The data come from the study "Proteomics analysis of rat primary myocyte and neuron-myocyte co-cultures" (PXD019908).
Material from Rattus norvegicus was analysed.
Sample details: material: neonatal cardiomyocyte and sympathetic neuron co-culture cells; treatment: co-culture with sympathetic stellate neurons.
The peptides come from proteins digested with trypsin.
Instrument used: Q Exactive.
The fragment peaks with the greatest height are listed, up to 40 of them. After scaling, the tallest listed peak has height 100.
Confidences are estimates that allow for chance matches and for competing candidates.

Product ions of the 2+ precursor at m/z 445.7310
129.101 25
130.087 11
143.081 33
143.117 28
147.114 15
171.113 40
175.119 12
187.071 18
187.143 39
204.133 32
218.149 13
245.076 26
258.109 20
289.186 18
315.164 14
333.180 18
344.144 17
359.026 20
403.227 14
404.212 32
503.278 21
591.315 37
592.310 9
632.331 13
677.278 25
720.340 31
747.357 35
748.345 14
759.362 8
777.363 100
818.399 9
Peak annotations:
ion	m/z
y1	147.114
y2	218.149
y3	289.186
y4	403.227
y6	591.315
y7	720.340
y8	777.363
b2	171.113
y1-18	129.101
y1-17	130.087
y8-18	759.362
a2	143.117
int. AA	143.081
int. GE	187.071
Rank 1: LGESTNAAK, probability 99%
Theoretical neutral mass: 889.4505 Da; Mass error: -3.4 ppm; Intensity explained: 53%; Backbone bonds with an ion: 7 of 8; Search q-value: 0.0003; From protein: Sideroflexin-1 (Sfxn1, Q63965); Neutral mass: 889.447 Da; Order not fixed by the main ion series: S4-T5